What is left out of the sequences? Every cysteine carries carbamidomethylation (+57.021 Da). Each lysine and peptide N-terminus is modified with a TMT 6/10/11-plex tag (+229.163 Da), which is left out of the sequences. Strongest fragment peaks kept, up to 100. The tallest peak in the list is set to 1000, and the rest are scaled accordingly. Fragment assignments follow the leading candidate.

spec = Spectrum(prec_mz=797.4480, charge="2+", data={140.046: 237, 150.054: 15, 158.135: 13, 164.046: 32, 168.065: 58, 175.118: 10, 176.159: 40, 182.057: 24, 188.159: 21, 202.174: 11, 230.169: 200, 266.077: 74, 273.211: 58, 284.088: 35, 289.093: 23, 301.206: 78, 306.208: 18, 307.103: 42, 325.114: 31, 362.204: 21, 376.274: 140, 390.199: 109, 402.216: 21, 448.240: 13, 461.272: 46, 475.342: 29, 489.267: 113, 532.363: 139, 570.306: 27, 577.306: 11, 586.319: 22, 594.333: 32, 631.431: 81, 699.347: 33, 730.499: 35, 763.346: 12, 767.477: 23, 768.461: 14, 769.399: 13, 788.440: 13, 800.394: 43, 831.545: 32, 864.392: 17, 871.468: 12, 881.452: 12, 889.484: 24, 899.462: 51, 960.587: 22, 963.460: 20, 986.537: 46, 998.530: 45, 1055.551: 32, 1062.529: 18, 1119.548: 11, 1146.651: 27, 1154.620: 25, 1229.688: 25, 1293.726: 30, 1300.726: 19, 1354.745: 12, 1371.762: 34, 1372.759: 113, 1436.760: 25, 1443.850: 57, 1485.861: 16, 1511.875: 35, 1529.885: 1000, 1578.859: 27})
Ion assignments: 230.169: intact tag, 273.211: a_1+, 301.206: b_1+, 376.274: y_1+, 448.240: b_2+, 475.342: y_2+, 532.363: y_3+, 570.306: b_4-CH4SO+, 631.431: y_4+, 699.347: b_5-CH4SO+, 730.499: y_5+, 763.346: b_5+, 788.440: p-H2O++, 800.394: b_6-CH4SO+, 831.545: y_6+, 864.392: b_6+, 899.462: b_7-CH4SO+, 960.587: y_7+, 963.460: b_7+, 998.530: b_8-CH4SO+, 1055.551: b_9-CH4SO+, 1062.529: b_8+, 1119.548: b_9+, 1146.651: y_9+, 1154.620: b_10-CH4SO+, 1229.688: y_10-CH4SO+
Best candidate: AM(+15.99)GEETVVGVK (prob. 0.99)
Chemical formula: C63[13C]8H122N14[15N]2O22S; Precursor error: -2.2 ppm; Explained intensity: 32%; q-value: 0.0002; Protein match: Eukaryotic translation initiation factor 5A (NEMVEDRAFT_v1g176002, A7T0N1); Position in protein: 144-154; Taxon: Nematostella vectensis; Measured neutral mass: 1592.881 Da

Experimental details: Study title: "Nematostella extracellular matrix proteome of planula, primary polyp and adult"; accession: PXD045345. Sample origin: Nematostella vectensis. Protease for the digest: trypsin. Measurements were performed with Q Exactive as the instrument.